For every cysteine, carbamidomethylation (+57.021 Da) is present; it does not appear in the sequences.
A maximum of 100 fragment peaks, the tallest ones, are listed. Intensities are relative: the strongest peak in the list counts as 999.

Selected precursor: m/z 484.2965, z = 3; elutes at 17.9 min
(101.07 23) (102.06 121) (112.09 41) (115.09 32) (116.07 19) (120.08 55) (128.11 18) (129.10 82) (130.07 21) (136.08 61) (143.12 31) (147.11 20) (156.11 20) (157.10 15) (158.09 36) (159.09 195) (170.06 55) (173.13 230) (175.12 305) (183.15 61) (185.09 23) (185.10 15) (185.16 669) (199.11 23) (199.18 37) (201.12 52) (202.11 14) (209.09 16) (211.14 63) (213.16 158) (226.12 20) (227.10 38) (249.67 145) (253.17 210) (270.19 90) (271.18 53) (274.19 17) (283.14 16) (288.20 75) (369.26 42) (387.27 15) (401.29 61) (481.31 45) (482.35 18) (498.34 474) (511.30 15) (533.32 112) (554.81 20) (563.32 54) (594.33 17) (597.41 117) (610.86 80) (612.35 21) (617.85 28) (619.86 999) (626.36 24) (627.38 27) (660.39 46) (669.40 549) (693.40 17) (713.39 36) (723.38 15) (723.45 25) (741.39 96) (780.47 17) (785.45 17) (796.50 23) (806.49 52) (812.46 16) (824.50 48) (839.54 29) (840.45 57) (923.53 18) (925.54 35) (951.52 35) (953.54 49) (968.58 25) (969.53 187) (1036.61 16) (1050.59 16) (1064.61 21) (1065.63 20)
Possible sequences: {"IVLRPSGTEPLLR": "firm, 99%"}
Mods: none; Error: +0.6 ppm; Backbone bonds with an ion: 11 of 12; Order not shown by the fragments: P5-S6
Fragment matches:
m/z 175.12: y1
m/z 288.20: y2
m/z 401.29: y3
m/z 498.34: y4
m/z 249.67: y4^2
m/z 627.38: y5
m/z 785.45: y7
m/z 969.53: y9
m/z 563.32: y10^2
m/z 619.86: y11^2
m/z 669.40: y12^2
m/z 213.16: b2
m/z 482.35: b4
m/z 723.45: b7
m/z 824.50: b8
m/z 953.54: b9
m/z 1050.59: b10
m/z 158.09: y1-17
m/z 270.19: y2-18
m/z 271.18: y2-17
m/z 481.31: y4-17
m/z 951.52: y9-18
m/z 554.81: y10-17^2
m/z 610.86: y11-18^2
m/z 660.39: y12-18^2
m/z 806.49: b8-18
m/z 185.16: a2
m/z 796.50: a8
m/z 925.54: a9
m/z 157.10: internal PS-28
m/z 183.15: internal PL-28
m/z 185.09: internal PS
m/z 199.11: internal EP-28
m/z 209.09: internal EP-18
m/z 211.14: internal PL
m/z 227.10: internal EP
m/z 369.26: internal VLR
m/z 102.06: imm. E
m/z 112.09: imm. R-17

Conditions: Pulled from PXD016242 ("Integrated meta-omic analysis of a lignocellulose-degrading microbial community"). Cells separated from substrate by centrifugation, bead-beating lysis, SDS-PAGE with each lane cut into 16 slices, in-gel trypsin digestion, C18 desalting; nanoLC-MS/MS on Q Exactive, 90 min gradient, data-dependent top-10, label-free quantification. Experimental condition: organism: SEM1b microbial consortium (Ruminiclostridium thermocellum, Coprothermobacter proteolyticus, Methanothermobacter thermautotrophicus and others); material: cells from culture; medium: spruce cellulose medium; time: 18 h. Protease used: trypsin. Fragment spectra were generated by HCD and measured on Q Exactive.